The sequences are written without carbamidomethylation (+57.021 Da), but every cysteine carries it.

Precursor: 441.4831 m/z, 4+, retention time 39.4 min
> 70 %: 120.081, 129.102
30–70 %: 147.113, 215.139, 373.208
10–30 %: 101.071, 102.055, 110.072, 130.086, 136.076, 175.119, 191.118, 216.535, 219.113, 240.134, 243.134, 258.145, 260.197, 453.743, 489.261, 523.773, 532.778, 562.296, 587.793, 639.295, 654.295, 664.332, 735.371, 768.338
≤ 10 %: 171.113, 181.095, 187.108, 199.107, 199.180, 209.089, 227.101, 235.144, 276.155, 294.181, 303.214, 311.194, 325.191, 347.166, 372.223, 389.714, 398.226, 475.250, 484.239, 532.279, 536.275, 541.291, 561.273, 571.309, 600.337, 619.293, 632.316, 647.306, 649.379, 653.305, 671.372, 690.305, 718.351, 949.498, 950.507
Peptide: LRLEHEQASQPTPEK, 0.99
Modified residues: none
Molecular formula: C75H123N23O26
Calculated monoisotopic mass: 1761.9010 Da
Precursor error: +1.3 ppm
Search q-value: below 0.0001
Peak assignments: y1 +K = 147.113, y2 +E = 276.155, y3 +P = 373.208, y3²⁺ = 187.108, y5 +PT = 571.309, b5 = 649.379, b5²⁺ = 325.191, b6²⁺ +E = 389.714, b7²⁺ +Q = 453.743, b8²⁺ +A = 489.261, b9²⁺ +S = 532.778, y1-H2O = 129.102, y1-NH3 = 130.086, y2-H2O = 258.145, b9-H2O²⁺ = 523.773, b13-H2O²⁺ = 735.371, immonium Q = 101.071, immonium E = 102.055, immonium H = 110.072

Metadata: This sample is of Homo sapiens origin. The sample: material: brain tissue; clinical group: idiopathic Parkinson's disease. Protein cleavage by trypsin. Data were collected with HCD fragmentation on Q Exactive HF.